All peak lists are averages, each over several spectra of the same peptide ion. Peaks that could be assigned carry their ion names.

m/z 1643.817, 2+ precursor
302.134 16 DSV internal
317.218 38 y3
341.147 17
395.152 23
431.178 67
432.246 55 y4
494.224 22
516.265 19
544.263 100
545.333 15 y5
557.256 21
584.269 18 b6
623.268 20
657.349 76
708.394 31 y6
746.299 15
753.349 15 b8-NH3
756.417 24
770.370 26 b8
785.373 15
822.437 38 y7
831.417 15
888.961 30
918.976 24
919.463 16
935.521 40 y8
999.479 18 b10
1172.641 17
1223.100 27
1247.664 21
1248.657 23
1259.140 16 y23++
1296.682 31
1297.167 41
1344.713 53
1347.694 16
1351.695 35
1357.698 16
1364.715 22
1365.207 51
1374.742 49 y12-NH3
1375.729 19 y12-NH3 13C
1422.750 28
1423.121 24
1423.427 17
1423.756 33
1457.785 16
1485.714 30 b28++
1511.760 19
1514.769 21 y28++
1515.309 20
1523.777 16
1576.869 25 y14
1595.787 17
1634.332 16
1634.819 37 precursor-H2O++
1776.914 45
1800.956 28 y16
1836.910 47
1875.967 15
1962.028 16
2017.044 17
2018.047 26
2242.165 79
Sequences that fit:
1. SGNPLDSVTQMGAQ(deam)VSHGQLETILNYIDIGK | moderate
2. SGN(deam)PLDSVTQMGAQVSHGQLETILNYIDIGK | very weak
Source protein: Aldehyde dehydrogenase B (aldB, P37685) | Protein positions: 336-366 | Organism: Escherichia coli

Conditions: The sample was taken from Escherichia coli. Fragmentation used: HCD.